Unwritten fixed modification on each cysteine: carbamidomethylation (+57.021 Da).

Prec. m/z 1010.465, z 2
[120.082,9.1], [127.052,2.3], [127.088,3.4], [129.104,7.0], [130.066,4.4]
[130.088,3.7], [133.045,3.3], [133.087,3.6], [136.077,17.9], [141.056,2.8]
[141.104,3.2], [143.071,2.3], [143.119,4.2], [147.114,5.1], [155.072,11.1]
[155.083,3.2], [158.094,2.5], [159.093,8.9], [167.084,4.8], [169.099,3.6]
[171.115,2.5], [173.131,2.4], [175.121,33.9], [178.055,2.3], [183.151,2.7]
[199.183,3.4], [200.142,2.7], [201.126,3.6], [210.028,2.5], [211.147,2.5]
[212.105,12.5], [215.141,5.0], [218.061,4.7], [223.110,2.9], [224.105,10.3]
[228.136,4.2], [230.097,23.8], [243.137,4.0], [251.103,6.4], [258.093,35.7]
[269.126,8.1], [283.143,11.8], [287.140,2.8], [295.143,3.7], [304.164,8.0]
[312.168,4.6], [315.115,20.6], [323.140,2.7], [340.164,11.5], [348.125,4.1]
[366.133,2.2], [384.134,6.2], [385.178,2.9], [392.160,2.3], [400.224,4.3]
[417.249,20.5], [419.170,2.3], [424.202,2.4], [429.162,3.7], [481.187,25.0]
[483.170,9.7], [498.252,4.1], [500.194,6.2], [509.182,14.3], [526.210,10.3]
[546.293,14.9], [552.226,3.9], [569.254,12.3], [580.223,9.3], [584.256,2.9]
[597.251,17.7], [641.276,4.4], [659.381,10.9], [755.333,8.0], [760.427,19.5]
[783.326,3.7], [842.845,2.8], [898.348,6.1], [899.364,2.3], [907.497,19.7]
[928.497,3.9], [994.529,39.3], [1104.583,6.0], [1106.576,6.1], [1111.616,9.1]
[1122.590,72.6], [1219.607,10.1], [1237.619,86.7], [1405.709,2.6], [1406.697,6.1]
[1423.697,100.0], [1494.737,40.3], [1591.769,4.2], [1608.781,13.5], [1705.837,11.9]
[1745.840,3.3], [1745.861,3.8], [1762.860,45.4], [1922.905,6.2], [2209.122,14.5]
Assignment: PCGPNAWDQSFTLELER
ID confidence: confident, 99%
Elemental formula: C88H130N24O29S
Calculated mass: 2018.9156 Da
Intensity explained: 75%
From protein: Serine/threonine-protein kinase N1 (PKN1, Q16512)
Protein's organism: Homo sapiens
Neutral mass: 2018.915 Da
Marked peaks:
ion	m/z
imm F	120.082
int GP-28	127.088
imm C(cam)	133.045
int GP	155.083
y1-17	158.094
imm W	159.093
y1	175.121
int PN	212.105
int TL	215.141
int CG	218.061
a2	230.097
int LE	243.137
b2	258.093
int GPN	269.126
int PNA	283.143
y2-17	287.140
y2	304.164
b3	315.115
int GPNA	340.164
y3-17	400.224
y3	417.249
int CGPN	429.162
b5-17	509.182
b5	526.210
y4	546.293
a6	569.254
b6-17	580.223
b6	597.251
y5	659.381
a7	755.333
y6	760.427
b7	783.326
y7	907.497
y8	994.529
y9-18	1104.583
y9	1122.590
y10-18	1219.607
y10	1237.619
y11	1423.697
y12	1494.737
y13	1608.781
y14	1705.837
y15-17	1745.840
y15	1762.860
y16	1922.905

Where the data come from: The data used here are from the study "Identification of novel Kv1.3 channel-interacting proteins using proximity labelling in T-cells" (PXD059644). This one is from Homo sapiens. Proximity-labelling proteomics to find proteins interacting with the Kv1.3 potassium channel in Jurkat T cells. TurboID was fused to the N or C terminus of Kv1.3, or to a C-terminal fusion lacking the PDZ-binding motif, and stably expressed. Biotinylated proteins (streptavidin pull-down) and whole-cell proteomes were compared with untransduced control cells (n=3 per group). Conditions of this sample: strain: Jurkat clone E6-1; material: cells; medium: RPMI-1640 with 10% FBS. Proteolysis: trypsin. Mass spectrometer: Q Exactive. The software merged each recognised isotope cluster into one peak at charge 1.